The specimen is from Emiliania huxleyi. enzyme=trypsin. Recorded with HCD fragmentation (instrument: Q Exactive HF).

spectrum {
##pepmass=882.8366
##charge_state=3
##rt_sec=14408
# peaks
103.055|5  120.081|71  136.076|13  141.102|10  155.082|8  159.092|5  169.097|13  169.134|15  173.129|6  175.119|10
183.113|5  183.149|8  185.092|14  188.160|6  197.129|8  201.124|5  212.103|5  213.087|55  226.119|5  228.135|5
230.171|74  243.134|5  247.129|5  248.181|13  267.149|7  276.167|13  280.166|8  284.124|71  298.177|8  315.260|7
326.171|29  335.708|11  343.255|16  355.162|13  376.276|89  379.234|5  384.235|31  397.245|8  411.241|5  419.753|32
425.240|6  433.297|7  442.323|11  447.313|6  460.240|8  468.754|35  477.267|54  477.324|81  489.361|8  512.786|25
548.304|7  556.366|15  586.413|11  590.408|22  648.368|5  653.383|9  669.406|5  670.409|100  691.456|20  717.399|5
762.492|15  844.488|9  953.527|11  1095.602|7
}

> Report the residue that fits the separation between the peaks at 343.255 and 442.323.
Here the gap is 99.068, a match for valine (V) with its residue mass of 99.068.

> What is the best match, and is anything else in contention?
{"[TMT6plex]-LVNNPADAAFFAPDLVATLTK[TMT6plex]": "very strong"}

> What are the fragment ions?
b4: 670.409
y1: 376.276
y2: 477.324
cleaved tag: 230.171
immonium F: 120.081
internal PAD: 284.124
internal PDL: 326.171
y3: 590.408
y4: 691.456
b1: 343.255
b3: 556.366
y5: 762.492
internal PADA: 355.162
b2: 442.323
b7: 953.527
b4-NH3: 653.383
a1: 315.260
b9: 1095.602
internal PDLV: 425.240

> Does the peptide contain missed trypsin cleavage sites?
None present.

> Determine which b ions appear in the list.
b1, b2, b3, b4, b7 and b9.

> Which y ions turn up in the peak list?
y1, y2, y3, y4 and y5.